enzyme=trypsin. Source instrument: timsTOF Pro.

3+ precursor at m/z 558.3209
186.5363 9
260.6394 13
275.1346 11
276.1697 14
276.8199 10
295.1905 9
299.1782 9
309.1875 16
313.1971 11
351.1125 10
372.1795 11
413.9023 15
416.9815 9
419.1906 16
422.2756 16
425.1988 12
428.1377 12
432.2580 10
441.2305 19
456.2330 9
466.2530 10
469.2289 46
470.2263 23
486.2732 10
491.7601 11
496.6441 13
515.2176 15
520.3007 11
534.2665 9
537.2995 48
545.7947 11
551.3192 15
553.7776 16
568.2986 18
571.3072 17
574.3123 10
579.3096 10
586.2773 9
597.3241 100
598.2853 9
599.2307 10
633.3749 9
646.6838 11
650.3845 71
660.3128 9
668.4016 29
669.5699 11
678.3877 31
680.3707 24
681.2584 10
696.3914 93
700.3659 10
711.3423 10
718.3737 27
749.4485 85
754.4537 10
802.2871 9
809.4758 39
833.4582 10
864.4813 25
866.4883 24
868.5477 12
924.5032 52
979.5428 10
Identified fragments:
- 422.2756: y3
- 537.2995: y4
- 650.3845: y5
- 749.4485: y6
- 864.4813: y7
- 597.3241: b5
- 696.3914: b6
- 809.4758: b7
- 924.5032: b8
- 276.1697: y2-H2O
- 260.6394: y4-NH3^2
- 579.3096: b5-H2O
- 678.3877: b6-H2O
- 668.4016: a6
- 469.2289: int PLEE
- 568.2986: int PLEEV
What it could be:
- KPLEEVLDVLDKFK	0.99
Modified residues: none; Mass error: -2.3 ppm; Matched intensity: 54%; Cleavages seen: 7 of 13; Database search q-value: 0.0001; Protein match: C3/C5 convertase (LOC115204449, A0A673WEB9); Order not fixed by the main ion series: K1-E5, K12-K14